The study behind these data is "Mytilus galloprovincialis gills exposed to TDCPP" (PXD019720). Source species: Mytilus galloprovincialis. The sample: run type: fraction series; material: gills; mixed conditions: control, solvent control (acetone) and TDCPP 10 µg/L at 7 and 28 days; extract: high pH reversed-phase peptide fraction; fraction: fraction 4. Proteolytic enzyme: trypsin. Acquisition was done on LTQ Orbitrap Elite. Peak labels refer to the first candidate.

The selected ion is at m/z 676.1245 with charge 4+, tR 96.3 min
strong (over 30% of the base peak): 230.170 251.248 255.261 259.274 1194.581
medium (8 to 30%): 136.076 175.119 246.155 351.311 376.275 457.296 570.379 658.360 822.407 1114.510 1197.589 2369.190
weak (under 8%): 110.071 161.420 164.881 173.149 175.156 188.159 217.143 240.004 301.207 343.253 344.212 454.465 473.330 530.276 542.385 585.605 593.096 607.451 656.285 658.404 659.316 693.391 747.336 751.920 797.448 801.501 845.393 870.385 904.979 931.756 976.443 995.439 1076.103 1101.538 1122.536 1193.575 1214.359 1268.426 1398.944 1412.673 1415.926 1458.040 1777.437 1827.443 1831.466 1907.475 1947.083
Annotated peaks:
| m/z | ion |
|---|---|
| 230.170 | tag ion |
| 246.155 | y2 |
| 658.360 | b4 |
| 175.119 | y1 |
| 822.407 | y7 |
| 136.076 | Imm-Y |
| 1114.510 | y9 |
| 301.207 | b1 |
Match: (+229.16)-ALEDSQK(+229.16)K(+229.16)YEGNLYEAR - good, 90%
Mods: a TMT 6/10/11-plex tag on the N-terminus, a TMT 6/10/11-plex tag on K7 and a TMT 6/10/11-plex tag on K8
Molecular formula: C111[13C]12H196N27[15N]3O37
Cleavages seen: 6 of 16
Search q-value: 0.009
Protein match: Myosin heavy chain (MGAL_10B062845, A0A8B6EPW8)
Measured neutral mass: 2700.469 Da
Order taken from the database: L2-D4, S5-K8, Y9-E10, G11-E15